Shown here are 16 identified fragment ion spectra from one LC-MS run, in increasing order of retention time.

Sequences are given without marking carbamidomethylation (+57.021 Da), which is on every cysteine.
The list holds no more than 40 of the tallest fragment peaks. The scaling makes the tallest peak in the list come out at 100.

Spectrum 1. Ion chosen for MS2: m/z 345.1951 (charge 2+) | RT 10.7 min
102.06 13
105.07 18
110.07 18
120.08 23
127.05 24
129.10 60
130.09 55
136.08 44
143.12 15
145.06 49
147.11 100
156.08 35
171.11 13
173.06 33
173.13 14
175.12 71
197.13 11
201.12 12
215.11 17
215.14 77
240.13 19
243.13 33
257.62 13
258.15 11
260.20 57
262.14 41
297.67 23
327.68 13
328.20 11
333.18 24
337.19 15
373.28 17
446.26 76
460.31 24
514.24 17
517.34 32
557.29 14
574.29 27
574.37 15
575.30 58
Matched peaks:
147.11,y1
129.10,y1-H2O
260.20,y2
130.09,y1-NH3
145.06,a2
173.06,b2
517.34,y5
460.31,y4
240.13,int. GSL-H2O
373.28,y3
258.15,int. GSL
Peptide: DGGSLLK, 99%
Cleavages seen: 5 of 6 | Protein's organism: Arabidopsis thaliana | Neutral mass: 688.376 Da

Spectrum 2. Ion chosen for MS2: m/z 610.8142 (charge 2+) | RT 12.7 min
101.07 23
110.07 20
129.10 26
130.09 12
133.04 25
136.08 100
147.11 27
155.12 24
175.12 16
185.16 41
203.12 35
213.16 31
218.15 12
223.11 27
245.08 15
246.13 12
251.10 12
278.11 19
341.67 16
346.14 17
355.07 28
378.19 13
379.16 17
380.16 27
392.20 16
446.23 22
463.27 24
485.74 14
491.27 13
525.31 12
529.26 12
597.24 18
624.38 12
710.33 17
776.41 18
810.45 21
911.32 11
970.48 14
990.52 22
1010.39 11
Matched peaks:
203.12,a2
147.11,y1
129.10,y1-H2O
990.52,y9
776.41,y7
346.14,b3
130.09,y1-NH3
Peptide: VMDVTVEDGKK, 90%
Cleavages seen: 4 of 10 | Neutral mass: 1219.614 Da

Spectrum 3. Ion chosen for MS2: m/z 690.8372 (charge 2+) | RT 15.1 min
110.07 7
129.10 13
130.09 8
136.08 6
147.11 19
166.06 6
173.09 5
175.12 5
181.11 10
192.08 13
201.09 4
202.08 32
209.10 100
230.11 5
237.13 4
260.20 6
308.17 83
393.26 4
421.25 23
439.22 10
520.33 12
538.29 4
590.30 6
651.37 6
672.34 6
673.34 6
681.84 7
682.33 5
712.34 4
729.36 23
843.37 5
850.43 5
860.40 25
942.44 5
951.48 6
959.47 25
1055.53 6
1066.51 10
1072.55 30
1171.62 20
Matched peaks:
202.08,b2
147.11,y1
129.10,y1-H2O
1066.51,y9
130.09,y1-NH3
681.84,p-H2O^2
951.48,y8
260.20,y2
590.30,y10^2
682.33,p-NH3^2
850.43,y7
Peptide: SNLDTSKDEMLK, 99%
Cleavages seen: 6 of 11 | Neutral mass: 1379.660 Da

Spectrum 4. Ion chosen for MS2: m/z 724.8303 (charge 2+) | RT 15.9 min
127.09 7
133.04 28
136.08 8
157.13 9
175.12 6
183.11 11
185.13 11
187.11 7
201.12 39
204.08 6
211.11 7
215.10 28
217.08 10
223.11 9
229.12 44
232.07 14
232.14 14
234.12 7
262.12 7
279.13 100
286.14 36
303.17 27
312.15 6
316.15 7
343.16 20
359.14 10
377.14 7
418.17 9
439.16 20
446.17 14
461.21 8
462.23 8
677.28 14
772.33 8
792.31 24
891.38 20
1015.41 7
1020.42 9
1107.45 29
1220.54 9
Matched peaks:
229.12,b2
201.12,a2
1107.45,y10
792.31,y7
891.38,y8
232.14,y2
677.28,y6
1020.42,y9
1220.54,y11
461.21,y4
316.15,int. SEV
211.11,b2-H2O
175.12,y1
Peptide: EVISEVDTDNDGR, 99%
Cleavages seen: 9 of 12 | Neutral mass: 1447.646 Da

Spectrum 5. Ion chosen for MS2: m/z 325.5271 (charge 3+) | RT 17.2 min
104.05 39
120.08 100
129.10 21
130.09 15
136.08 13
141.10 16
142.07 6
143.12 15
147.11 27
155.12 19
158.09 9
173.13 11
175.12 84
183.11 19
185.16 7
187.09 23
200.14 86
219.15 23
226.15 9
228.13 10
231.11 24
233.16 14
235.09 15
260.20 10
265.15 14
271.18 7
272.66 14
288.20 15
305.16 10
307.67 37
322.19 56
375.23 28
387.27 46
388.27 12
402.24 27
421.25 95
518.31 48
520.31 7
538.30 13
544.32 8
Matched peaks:
120.08,immonium F
147.11,y1
129.10,y1-H2O
130.09,y1-NH3
260.20,y2
226.15,b2
Peptide: KPVDQFLK, 90%
Cleavages seen: 3 of 7 | Neutral mass: 973.559 Da

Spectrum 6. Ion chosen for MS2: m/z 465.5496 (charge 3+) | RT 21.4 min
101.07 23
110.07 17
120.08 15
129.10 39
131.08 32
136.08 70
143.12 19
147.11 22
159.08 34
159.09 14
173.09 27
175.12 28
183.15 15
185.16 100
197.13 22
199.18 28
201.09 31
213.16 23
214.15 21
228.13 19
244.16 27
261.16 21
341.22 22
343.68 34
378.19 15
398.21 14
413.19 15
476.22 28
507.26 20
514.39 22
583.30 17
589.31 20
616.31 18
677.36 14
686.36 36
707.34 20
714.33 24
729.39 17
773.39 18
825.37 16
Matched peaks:
136.08,immonium Y
129.10,y1-H2O
147.11,y1
507.26,y4
110.07,immonium H
677.36,y6
159.09,immonium W
Peptide: GHSSEGYGLSWSK, 90%
Cleavages seen: 3 of 12 | Protein's organism: Arabidopsis thaliana | Neutral mass: 1393.627 Da

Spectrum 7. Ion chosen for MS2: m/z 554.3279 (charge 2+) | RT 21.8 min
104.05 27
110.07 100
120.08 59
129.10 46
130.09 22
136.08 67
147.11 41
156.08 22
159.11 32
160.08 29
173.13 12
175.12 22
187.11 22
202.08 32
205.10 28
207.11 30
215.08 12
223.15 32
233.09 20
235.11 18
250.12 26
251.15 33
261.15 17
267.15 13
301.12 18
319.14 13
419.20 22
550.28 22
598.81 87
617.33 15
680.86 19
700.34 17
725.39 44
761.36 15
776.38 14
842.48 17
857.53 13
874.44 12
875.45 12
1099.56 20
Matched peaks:
110.07,immonium H
129.10,y1-H2O
147.11,y1
251.15,b2
223.15,a2
130.09,y1-NH3
261.15,y2
Peptide: HLVVGLVENK, 90%
Cleavages seen: 3 of 9 | Neutral mass: 1106.641 Da

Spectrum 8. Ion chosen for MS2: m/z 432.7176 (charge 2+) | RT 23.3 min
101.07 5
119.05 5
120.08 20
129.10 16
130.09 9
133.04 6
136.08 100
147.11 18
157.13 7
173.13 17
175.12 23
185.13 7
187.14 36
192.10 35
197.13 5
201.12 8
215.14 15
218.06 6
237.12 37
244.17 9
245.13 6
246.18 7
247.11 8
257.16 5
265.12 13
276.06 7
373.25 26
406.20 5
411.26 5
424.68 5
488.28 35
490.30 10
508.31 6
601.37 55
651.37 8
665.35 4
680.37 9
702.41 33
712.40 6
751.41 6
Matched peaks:
120.08,immonium F
147.11,y1
129.10,y1-H2O
490.30,y4
130.09,y1-NH3
246.18,y2
276.06,b2
133.04,a1
Peptide: CDVPFVK, 90%
Cleavages seen: 4 of 6 | Neutral mass: 863.421 Da

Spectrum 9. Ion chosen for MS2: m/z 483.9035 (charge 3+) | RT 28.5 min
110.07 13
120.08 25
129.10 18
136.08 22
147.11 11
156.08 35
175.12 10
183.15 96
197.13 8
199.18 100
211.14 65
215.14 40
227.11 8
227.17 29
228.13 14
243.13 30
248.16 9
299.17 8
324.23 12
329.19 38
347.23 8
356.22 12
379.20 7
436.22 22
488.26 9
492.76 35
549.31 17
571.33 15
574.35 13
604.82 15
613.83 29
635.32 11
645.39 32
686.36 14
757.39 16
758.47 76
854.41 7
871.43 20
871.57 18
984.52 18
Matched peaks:
120.08,immonium F
635.32,y5
175.12,y1
488.26,y4
Peptide: KDDVDEIFNQAR, 90%
Cleavages seen: 3 of 11 | Neutral mass: 1448.689 Da

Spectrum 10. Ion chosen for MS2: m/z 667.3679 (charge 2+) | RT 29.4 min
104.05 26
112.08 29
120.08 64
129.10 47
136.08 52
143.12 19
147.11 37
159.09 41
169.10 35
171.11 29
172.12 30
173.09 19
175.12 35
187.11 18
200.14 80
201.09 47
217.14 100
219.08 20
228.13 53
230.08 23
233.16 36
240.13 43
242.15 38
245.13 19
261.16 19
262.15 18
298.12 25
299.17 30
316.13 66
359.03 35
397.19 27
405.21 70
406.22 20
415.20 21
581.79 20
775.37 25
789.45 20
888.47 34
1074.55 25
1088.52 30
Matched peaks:
200.14,a2
228.13,b2
129.10,y1-H2O
147.11,y1
299.17,b3
104.05,immonium M
789.45,y8
187.11,y2-NH3
Peptide: NLAM[Oxidation]VQALATTGK, 90%
Cleavages seen: 4 of 12 | Protein's organism: Arabidopsis thaliana | Neutral mass: 1332.721 Da

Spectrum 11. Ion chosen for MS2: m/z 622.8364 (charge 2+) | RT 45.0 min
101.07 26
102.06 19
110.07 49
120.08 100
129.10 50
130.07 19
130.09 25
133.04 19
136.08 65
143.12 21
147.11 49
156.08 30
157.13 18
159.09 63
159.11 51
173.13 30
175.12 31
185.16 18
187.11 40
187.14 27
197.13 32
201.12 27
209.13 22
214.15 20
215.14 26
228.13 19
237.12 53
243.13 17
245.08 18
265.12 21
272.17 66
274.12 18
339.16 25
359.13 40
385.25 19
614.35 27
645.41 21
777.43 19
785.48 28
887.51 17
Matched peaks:
120.08,immonium F
272.17,y2
175.12,y1
101.07,immonium Q
645.41,y5
102.06,a1
385.25,y3
245.08,b2
887.51,y7
Peptide: EDLNQFLIPR, 99%
Cleavages seen: 6 of 9 | Neutral mass: 1243.658 Da

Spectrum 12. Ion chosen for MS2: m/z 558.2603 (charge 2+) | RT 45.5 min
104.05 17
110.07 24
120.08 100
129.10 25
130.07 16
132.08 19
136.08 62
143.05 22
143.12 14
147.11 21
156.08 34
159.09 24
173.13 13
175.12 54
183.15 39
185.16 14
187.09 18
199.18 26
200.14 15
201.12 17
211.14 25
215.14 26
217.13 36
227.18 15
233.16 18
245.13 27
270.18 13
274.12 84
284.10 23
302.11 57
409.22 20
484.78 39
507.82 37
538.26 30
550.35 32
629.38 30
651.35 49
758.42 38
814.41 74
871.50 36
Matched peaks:
120.08,immonium F
274.12,a2
814.41,y6
136.08,immonium Y
302.11,b2
175.12,y1
651.35,y5
538.26,y4
159.09,immonium W
284.10,b2-H2O
409.22,y3
Peptide: DWYLESFR, 99%
Cleavages seen: 5 of 7 | Neutral mass: 1114.506 Da

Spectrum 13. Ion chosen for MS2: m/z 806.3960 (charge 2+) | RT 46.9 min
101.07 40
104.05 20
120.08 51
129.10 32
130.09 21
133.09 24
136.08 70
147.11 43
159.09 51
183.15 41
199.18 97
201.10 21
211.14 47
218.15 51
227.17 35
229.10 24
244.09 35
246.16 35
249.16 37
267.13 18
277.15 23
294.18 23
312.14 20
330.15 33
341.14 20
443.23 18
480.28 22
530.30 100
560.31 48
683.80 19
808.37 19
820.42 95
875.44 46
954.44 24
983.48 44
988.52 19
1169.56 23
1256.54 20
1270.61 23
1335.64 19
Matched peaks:
820.42,y7
136.08,immonium Y
159.09,immonium W
218.15,y2
211.14,b2
983.48,y8
147.11,y1
183.15,a2
101.07,immonium Q
330.15,int. PMT
129.10,y1-H2O
1270.61,y10
1169.56,y9
480.28,y4
130.09,y1-NH3
104.05,immonium M
341.14,int. PQD
312.14,int. PMT-H2O
443.23,b4
Peptide: LPMTWYPQDYVAK, 99%
Cleavages seen: 8 of 12 | Neutral mass: 1610.777 Da

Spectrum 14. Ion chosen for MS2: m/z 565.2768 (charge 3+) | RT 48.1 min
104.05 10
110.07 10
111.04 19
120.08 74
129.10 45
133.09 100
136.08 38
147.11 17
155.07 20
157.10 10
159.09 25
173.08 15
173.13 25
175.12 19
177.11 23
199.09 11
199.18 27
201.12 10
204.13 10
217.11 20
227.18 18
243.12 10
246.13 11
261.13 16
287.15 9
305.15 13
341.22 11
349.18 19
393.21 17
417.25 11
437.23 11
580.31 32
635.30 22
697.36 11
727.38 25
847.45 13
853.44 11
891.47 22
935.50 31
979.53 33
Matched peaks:
129.10,y1-H2O
199.18,a2
159.09,immonium W
635.30,y6
227.18,b2
147.11,y1
104.05,immonium M
204.13,y2
Peptide: LLWEAMDSIDQSTGK, 90%
Cleavages seen: 4 of 14 | Neutral mass: 1692.809 Da

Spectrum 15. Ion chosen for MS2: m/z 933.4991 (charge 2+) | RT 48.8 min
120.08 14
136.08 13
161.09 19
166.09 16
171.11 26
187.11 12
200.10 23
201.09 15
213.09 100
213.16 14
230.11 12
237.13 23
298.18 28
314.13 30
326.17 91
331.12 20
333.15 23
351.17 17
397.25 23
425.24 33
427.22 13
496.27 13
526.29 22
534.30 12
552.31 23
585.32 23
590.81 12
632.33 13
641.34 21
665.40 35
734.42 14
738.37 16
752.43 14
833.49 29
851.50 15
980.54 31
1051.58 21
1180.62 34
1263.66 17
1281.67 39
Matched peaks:
213.09,int. PD
326.17,int. PDL
1281.67,b12
665.40,b6
1180.62,b11
425.24,int. PDLV
980.54,b9
314.13,int. TPD
833.49,b8-H2O
171.11,int. VA
237.13,b2
552.31,b5
585.32,y6
526.29,b10^2
641.34,b12^2
1051.58,b10
161.09,y2
1263.66,b12-H2O
738.37,b14-H2O^2
851.50,b8
201.09,int. EA
752.43,b7
213.16,int. LV
734.42,b7-H2O
496.27,int. PDLVA
632.33,b12-H2O^2
427.22,int. TPDL
534.30,b5-H2O
590.81,b11^2
187.11,int. SV
Peptide: VHTTLLSVEAETPDLVAA, 99%
Cleavages seen: 10 of 17 | Neutral mass: 1864.984 Da

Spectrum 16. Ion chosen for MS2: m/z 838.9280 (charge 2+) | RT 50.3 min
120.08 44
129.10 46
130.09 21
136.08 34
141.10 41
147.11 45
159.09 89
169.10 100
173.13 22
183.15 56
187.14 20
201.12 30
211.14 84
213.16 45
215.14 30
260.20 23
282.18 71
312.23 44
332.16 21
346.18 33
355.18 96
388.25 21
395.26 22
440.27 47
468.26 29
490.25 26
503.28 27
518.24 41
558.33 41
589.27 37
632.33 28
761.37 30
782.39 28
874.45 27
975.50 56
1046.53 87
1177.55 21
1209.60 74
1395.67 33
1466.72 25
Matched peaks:
169.10,int. PA
355.18,int. PAW
159.09,immonium W
1046.53,y9
211.14,b2
1209.60,y10
282.18,b3
975.50,y8
183.15,a2
440.27,a4
129.10,y1-H2O
147.11,y1
518.24,int. PAWY
141.10,int. PA-CO
589.27,int. PAWYA
136.08,immonium Y
1395.67,y11
215.14,int. TL
761.37,y6
468.26,b4
782.39,y13^2
632.33,y5
503.28,y4
874.45,y7
1466.72,y12
260.20,y2
388.25,y3
130.09,y1-NH3
187.14,int. TL-CO
Peptide: IPAWYATLEEDQLK, 99%
Cleavages seen: 13 of 13 | Neutral mass: 1675.841 Da

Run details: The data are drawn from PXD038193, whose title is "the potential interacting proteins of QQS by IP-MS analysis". Organism: Arabidopsis thaliana. Sample details: material: anthers; time: flower stage 12-15; genotype: wild type; extract: anti-FLAG immunoprecipitation. Cleavage enzyme: trypsin. Instrument used: LTQ. Fragmentation used: HCD.